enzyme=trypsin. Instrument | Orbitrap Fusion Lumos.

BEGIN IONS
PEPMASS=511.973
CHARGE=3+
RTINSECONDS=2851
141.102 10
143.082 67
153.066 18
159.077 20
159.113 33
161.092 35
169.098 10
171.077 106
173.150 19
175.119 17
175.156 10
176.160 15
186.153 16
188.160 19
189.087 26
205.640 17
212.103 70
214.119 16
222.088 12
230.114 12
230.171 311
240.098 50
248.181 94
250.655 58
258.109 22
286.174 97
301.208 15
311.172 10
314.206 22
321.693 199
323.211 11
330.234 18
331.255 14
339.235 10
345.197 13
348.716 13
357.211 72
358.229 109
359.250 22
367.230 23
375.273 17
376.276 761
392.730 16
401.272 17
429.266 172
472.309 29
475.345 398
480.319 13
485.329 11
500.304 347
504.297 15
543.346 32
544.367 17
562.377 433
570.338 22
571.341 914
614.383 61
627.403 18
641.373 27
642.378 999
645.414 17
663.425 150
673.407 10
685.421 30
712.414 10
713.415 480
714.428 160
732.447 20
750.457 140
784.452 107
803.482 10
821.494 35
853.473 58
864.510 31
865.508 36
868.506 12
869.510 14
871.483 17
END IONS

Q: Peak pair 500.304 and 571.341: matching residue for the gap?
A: The gap comes to 71.037. The residue that fits is alanine (A), residue mass 71.037.

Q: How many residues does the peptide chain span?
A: 12 residues long.

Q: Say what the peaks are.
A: y1 (376.276); y2 (475.345); y3 (562.377); y4 (663.425); y5 (750.457); y6 (821.494); b1 (358.229); b2 (429.266); b3 (500.304); b4 (571.341); b5 (642.378); b6 (713.415); b7 (784.452); b8 (871.483); y1-NH3 (359.250); y3-H2O (544.367); y4-H2O (645.414); y4-H2O++ (323.211); y5-H2O (732.447); y6-H2O (803.482); b8-H2O (853.473); a1 (330.234); a2 (401.272); a3 (472.309); a4 (543.346); a5 (614.383); a6 (685.421); int AA (143.082); int AS (159.077); int ST-CO (161.092); int ST-H2O (171.077); int ST (189.087); int AAS-H2O (212.103); int AAA (214.119); int AAS (230.114); tag ion (230.171)

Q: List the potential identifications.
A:
#1 (tmt)-QAAAAAASTSVK(tmt) - 99%

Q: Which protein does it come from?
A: NADH dehydrogenase [ubiquinone] 1 alpha subcomplex subunit 6 (Ndufa6, Q9CQZ5), residues 10 to 21.

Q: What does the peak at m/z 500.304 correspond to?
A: The annotation at m/z 500.304 is b3, which stands for the first 3 residues (QAA), charge 1+.

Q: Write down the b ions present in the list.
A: b1, b2, b3, b4, b5, b6, b7 and b8.

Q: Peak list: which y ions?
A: y1, y2, y3, y4, y5 and y6.